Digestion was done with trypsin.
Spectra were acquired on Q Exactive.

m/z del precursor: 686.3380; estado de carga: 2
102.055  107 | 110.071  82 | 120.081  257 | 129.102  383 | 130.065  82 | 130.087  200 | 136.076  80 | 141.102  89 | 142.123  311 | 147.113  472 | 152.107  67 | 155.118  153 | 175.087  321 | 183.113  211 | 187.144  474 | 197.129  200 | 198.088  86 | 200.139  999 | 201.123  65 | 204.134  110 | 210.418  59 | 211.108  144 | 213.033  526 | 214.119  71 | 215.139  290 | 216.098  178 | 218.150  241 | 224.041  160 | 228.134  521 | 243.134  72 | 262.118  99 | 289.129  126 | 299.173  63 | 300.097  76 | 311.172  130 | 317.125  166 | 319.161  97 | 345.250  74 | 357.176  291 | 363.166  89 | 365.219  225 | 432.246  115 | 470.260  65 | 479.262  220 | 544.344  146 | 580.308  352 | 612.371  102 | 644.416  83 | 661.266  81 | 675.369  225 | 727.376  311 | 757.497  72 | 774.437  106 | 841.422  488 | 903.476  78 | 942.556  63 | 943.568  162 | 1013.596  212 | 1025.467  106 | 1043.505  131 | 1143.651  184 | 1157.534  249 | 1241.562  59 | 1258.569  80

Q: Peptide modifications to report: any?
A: Yes. On the peptide: oxidation on W4.

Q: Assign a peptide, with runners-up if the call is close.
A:
  ITNW(+15.99)NFTNFAK 90%

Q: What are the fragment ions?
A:
147.113  y1+
218.150  y2+
365.219  y3+
479.262  y4+
580.308  y5+
727.376  y6+
841.422  y7+
1043.505  y8+
1157.534  y9+
215.139  b2+
129.102  y1-H2O+
130.087  y1-NH3+
200.139  y2-H2O+
201.123  y2-NH3+
1241.562  y10-NH3+
197.129  b2-H2O+
311.172  b3-H2O+
187.144  a2+
363.166  internal NFT
120.081  imm F

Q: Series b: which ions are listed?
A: b2.

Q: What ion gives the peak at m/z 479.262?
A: It is y4+ at m/z 479.262: the last 4 residues (NFAK), charge 1+.

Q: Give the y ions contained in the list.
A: y1, y2, y3, y4, y5, y6, y7, y8 and y9.

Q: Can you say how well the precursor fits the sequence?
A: Expected m/z 686.3382; deviation -0.3 ppm.